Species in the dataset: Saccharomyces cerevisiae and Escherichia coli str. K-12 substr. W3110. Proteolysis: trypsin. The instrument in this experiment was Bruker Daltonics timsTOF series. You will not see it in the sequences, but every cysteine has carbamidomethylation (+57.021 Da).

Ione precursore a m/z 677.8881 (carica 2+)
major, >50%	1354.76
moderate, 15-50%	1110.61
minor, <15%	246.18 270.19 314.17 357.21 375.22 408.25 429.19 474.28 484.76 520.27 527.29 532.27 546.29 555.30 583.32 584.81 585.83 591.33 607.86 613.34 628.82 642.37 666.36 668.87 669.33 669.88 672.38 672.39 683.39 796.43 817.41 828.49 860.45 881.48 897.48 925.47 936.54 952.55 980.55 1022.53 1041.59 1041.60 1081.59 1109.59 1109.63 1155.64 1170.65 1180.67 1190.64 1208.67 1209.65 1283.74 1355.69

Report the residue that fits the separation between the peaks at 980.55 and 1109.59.
Observed 129.04, residue mass 129.04, matched to glutamate (E).

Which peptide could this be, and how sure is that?
ALENVRPTVEVK (confidence 99%)

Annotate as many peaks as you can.
mz,ion
246.18,y2
314.17,b3
357.21,y3-H2O
375.22,y3
527.29,b5
546.29,b10-H2O++
555.30,b10++
585.83,y10++
642.37,y11++
666.36,b6-NH3
668.87,precursor-H2O++
672.39,y6
683.39,b6
828.49,y7
881.48,b8
980.55,b9
1041.60,y9
1109.59,b10
1170.65,y10
1180.67,a11
1190.64,b11-H2O
1208.67,b11
1283.74,y11
1354.76,precursor

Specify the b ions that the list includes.
b3, b5, b6, b8, b9, b10 and b11.

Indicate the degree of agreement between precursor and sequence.
The error is 0.0 ppm, given a calculated m/z of 677.8881.